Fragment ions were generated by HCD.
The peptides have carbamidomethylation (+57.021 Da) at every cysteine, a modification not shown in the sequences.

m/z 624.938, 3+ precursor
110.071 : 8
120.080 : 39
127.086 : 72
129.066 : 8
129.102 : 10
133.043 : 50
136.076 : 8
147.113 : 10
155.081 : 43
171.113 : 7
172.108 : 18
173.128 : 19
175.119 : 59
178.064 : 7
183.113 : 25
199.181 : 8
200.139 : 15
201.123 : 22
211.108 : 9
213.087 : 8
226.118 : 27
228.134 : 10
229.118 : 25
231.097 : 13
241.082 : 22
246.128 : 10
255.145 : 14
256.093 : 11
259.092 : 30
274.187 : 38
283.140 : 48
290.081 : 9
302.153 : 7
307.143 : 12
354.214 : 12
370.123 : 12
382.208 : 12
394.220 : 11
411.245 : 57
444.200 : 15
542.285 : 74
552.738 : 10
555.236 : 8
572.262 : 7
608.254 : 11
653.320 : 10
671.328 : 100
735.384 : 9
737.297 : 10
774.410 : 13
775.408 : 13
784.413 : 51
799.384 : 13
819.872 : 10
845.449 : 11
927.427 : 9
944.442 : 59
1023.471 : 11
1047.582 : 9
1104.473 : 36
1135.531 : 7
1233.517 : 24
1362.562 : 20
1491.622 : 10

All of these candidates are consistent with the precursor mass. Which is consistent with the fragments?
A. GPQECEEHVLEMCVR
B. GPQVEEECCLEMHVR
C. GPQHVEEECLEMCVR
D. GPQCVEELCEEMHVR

The answer is B.

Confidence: confident, 99%
Interpreted peaks:
- 110.07: imm. H
- 127.09: a2
- 133.04: imm. C(cam)
- 155.08: b2
- 175.12: y1
- 200.14: internal QV-28
- 201.12: internal VE-28
- 211.11: internal VE-18
- 226.12: internal PQ
- 228.13: internal QV
- 229.12: internal VE
- 231.10: internal EE-28
- 241.08: internal EE-18
- 255.15: a3
- 259.09: internal EE
- 274.19: y2
- 283.14: b3
- 290.08: internal EC
- 354.21: a4
- 382.21: b4
- 394.22: y3-17
- 411.25: y3
- 542.29: y4
- 552.74: y8^2
- 608.25: y9-18^2
- 653.32: y5-18
- 671.33: y5
- 737.30: y11-18^2
- 784.41: y6
- 944.44: y7
- 1104.47: y8
- 1233.52: y9
- 1362.56: y10